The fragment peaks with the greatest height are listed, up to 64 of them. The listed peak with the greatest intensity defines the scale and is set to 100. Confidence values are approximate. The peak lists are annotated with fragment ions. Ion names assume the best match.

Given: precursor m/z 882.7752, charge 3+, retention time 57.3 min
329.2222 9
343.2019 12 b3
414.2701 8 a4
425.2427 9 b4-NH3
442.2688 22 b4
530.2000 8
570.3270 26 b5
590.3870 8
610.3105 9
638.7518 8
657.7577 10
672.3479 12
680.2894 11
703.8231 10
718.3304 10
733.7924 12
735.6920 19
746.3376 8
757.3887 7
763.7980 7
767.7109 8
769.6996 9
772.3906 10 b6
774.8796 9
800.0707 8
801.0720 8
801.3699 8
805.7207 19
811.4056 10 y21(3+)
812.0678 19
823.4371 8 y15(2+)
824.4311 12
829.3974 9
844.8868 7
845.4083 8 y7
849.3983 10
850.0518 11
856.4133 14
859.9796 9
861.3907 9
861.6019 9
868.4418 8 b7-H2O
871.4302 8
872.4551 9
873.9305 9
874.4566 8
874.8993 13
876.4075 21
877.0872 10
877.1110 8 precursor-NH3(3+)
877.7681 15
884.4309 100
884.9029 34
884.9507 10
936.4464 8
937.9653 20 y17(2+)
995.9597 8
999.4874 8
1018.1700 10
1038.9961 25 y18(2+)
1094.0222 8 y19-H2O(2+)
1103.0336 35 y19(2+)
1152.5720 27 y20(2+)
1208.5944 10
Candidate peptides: {"ITQVQW[+15.9949]NDPGALYSLVDKENSPR": "40%", "none of these": "60%"}

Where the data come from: Sample organism: Bos taurus. The sample: material: feces; setting: rewilded free-ranging herd, forest and coastal foraging; extract: microbial cell protein, in-gel tryptic digest. Digestion was done with trypsin. Which instrument? timsTOF Pro.